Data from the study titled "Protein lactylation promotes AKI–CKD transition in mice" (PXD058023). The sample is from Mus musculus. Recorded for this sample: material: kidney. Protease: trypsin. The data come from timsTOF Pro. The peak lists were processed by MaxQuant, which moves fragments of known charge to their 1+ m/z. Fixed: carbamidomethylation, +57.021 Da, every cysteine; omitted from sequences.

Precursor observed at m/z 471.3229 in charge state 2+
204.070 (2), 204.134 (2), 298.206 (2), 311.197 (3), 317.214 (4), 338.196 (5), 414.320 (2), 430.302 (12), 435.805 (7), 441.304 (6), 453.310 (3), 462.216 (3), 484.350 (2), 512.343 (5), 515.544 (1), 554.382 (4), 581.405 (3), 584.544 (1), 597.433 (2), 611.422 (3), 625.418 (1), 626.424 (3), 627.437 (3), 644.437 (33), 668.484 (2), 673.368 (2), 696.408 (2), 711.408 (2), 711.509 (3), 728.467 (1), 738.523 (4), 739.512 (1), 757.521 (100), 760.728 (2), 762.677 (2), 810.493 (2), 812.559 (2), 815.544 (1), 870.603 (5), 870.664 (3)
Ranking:
#1 ALLK(hib)ILGK, 0.90
Monoisotopic mass: 940.6321 Da; Error: -0.9 ppm; Bonds covered: 6 of 7; Source protein: Choline transporter-like protein 4 (Slc44a4, Q91VA1); Species: Mus musculus; Measured neutral mass: 940.631 Da; Order not shown by the fragments: G7-K8
Peaks accounted for:
y2: 204.134
y3: 317.214
y4: 430.302
y5: 644.437
y6: 757.521
y7: 870.603
y7²⁺: 435.805
b4: 512.343
b5: 625.418
b6: 738.523
a4: 484.350
a5: 597.433
internal-LLK(hib): 441.304